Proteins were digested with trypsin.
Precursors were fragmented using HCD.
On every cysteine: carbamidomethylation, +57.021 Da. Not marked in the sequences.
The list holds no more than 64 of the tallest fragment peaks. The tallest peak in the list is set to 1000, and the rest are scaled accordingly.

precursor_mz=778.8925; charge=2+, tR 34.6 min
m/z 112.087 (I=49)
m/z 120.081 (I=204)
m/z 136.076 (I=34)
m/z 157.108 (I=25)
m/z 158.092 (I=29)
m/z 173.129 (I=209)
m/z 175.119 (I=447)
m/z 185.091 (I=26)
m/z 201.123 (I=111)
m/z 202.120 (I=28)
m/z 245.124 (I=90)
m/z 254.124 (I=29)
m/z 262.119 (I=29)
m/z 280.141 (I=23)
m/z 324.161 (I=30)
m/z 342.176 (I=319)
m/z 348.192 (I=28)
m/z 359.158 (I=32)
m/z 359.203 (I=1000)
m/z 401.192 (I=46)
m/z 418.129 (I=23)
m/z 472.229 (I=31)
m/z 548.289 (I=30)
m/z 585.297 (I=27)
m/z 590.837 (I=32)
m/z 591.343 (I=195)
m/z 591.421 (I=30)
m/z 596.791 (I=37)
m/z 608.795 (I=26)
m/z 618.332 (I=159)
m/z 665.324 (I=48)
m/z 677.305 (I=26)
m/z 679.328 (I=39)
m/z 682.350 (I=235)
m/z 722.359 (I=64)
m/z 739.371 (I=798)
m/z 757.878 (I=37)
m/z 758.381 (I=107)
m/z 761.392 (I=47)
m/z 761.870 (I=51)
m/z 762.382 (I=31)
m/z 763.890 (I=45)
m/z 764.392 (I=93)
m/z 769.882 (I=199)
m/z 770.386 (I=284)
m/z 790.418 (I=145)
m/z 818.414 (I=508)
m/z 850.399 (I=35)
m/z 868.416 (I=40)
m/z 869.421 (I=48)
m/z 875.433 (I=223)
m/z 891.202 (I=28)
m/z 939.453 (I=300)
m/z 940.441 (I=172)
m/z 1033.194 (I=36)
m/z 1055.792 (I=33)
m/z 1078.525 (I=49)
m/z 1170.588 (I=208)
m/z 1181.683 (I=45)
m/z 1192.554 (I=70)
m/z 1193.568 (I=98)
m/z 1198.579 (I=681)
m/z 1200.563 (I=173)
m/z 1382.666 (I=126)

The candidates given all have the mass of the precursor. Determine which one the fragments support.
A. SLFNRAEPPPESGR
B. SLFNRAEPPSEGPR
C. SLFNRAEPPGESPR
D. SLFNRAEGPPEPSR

Candidate D: SLFNRAEGPPEPSR. Tally of matched b and y ions: 10 for A, 10 for B, 12 for C and 14 for D.

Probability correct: 99%
Ions assigned: 112.087 = R-NH3 immonium, 120.081 = F immonium, 157.108 = y1-H2O, 158.092 = y1-NH3, 173.129 = a2, 175.119 = y1, 185.091 = internal PS, 201.123 = b2, 245.124 = y2-NH3, 262.119 = internal FN, 342.176 = y3-NH3, 348.192 = b3, 359.203 = y3, 401.192 = b7-NH3++, 585.297 = y5, 596.791 = y11-NH3++, 618.332 = b5, 665.324 = y6-NH3, 682.350 = y6, 739.371 = y7, 769.882 = parent-H2O++, 770.386 = parent-NH3++, 790.418 = a7, 818.414 = b7, 850.399 = y8-H2O, 868.416 = y8, 875.433 = b8, 939.453 = y9, 1078.525 = y10-NH3, 1170.588 = a11, 1198.579 = b11, 1382.666 = b13